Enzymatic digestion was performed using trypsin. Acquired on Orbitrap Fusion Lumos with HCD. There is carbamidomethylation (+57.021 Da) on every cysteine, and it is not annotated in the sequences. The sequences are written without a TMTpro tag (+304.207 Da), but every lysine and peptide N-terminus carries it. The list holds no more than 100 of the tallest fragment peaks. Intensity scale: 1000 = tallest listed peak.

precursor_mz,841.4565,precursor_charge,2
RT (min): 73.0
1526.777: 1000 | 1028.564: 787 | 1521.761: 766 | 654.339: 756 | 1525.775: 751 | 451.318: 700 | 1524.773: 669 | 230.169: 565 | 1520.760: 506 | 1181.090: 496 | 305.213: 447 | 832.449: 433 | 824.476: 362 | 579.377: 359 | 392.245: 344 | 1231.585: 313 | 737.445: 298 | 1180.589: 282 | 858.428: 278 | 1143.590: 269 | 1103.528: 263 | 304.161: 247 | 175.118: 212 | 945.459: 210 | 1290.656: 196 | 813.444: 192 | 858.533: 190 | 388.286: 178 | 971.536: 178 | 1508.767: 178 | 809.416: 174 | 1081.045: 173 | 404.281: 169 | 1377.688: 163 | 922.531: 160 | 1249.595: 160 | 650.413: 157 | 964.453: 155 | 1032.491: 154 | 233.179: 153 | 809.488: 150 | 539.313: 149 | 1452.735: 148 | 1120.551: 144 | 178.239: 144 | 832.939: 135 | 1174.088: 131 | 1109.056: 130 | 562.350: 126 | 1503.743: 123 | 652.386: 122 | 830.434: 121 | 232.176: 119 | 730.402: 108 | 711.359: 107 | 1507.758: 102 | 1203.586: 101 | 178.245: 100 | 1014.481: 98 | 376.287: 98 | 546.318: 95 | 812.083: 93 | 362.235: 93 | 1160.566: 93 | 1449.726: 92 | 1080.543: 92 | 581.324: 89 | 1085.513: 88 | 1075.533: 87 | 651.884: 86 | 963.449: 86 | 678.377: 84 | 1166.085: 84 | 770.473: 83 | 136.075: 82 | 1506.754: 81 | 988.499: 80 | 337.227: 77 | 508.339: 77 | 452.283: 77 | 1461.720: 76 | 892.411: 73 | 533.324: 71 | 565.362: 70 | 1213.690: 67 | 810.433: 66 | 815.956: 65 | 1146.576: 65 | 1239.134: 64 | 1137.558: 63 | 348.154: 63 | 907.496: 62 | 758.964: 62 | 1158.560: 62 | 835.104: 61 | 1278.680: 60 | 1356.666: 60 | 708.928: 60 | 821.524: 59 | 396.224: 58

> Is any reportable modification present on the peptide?
No, there is none to report.

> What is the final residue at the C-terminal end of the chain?
K, that is, lysine.

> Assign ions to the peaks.
451.318: y1+ +K; 579.377: y2+ +Q; 650.413: y3+ +A; 737.445: y4+ +S; 824.476: y5+ +S; 971.536: y6+ +F; 1028.564: y7+ +G; 1143.590: y8+ +D; 1290.656: y9+ +F; 392.245: b1+ +S; 539.313: b2+ +F; 654.339: b3+ +D; 711.359: b4+ +G; 858.428: b5+ +F; 945.459: b6+ +S; 1032.491: b7+ +S; 1103.528: b8+ +A; 1231.585: b9+ +Q; 562.350: y2-NH3+; 1014.481: b7-H2O+; 1085.513: b8-H2O+; 830.434: a5+; 1075.533: a8+; 1203.586: a9+; 832.449: precursor-H2O++; 832.939: precursor-NH3++; 305.213: whole tag

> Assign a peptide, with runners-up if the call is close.
SFDGFSSAQK
Confidence: 0.99

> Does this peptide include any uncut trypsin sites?
No site was missed.

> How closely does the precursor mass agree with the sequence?
Theoretical m/z = 841.4557, thus error = +1.0 ppm.